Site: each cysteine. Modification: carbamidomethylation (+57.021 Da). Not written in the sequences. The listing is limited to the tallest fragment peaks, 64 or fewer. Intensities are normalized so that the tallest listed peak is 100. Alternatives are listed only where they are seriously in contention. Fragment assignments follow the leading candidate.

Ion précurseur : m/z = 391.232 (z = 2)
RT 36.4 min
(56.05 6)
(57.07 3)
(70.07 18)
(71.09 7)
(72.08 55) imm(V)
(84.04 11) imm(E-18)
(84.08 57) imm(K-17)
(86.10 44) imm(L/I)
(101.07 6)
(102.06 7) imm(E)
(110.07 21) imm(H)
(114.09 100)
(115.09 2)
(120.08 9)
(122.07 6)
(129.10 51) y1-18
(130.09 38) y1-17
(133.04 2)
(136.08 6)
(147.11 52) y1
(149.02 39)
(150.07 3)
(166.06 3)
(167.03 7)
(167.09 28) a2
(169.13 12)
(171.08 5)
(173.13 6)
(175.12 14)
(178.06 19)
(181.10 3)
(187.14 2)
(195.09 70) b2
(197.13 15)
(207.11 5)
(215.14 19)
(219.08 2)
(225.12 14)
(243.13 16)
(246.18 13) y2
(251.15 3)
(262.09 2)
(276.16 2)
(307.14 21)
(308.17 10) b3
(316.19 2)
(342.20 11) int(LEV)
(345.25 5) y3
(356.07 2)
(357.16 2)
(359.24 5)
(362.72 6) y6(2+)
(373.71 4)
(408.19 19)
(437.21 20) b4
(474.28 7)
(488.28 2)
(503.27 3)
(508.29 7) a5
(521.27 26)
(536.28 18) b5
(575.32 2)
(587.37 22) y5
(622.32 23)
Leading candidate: GHLEVVK, probable, 95%; or GHIEVVK, unlikely, 5%
The sequence fits with Ile and with Leu.
PTMs: none
Chemical formula: C35H60N10O10
Bonds covered: 6 of 6
Precursor neutral mass: 780.449 Da

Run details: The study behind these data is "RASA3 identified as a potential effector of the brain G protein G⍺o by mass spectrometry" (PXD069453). Source species: Mus musculus. Peptides were generated by digestion with trypsin. The instrument was Q Exactive Plus.